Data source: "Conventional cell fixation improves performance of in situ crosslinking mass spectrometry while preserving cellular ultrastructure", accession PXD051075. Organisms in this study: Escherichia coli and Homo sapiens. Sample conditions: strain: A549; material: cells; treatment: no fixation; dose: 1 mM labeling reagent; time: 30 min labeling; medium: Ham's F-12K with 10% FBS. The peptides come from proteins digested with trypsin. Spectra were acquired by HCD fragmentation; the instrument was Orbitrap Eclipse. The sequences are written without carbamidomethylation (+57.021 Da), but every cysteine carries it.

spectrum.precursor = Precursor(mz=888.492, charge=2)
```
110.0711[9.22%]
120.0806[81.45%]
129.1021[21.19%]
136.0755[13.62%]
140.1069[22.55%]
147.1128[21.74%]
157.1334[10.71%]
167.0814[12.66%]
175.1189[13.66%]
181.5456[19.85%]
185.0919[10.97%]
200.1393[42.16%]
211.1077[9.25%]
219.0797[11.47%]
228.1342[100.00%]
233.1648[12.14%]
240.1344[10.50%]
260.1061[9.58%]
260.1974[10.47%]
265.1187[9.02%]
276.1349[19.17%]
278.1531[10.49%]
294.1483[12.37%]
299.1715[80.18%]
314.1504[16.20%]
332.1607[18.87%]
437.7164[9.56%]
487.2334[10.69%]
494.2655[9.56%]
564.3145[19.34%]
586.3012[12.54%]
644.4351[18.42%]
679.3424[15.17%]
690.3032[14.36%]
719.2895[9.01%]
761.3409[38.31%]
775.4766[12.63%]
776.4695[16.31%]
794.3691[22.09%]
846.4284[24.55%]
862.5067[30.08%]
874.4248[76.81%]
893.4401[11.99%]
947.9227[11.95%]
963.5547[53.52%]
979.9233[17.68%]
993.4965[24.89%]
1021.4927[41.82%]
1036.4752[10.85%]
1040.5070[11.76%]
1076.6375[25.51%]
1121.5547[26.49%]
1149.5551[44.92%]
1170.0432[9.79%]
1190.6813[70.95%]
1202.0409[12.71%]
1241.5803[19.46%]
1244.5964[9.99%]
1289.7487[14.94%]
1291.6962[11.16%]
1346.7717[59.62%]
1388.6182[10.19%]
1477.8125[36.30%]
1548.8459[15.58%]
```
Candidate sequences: {"NLAMGVNLTSMSK[+56.0262]ILK": "90%"}
PTMs: propionylation on K13
Formula: C77H138N20O23S2
Intensity explained: 44%
Bonds covered: 12 of 15
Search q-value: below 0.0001
Measured neutral mass: 1774.969 Da
Order not shown by the fragments: N1-L2, S12-I14
Fragment matches:
| m/z | ion |
|---|---|
| 129.1021 | y1-H2O |
| 147.1128 | y1 |
| 200.1393 | a2 |
| 211.1077 | b2-NH3 |
| 219.0797 | internal SM |
| 228.1342 | b2 |
| 260.1061 | internal AMG |
| 260.1974 | y2 |
| 299.1715 | b3 |
| 487.2334 | b5 |
| 586.3012 | b6 |
| 644.4351 | y5 |
| 775.4766 | y6 |
| 862.5067 | y7 |
| 963.5547 | y8 |
| 1076.6375 | y9 |
| 1190.6813 | y10 |
| 1289.7487 | y11 |
| 1346.7717 | y12 |
| 1477.8125 | y13 |
| 1548.8459 | y14 |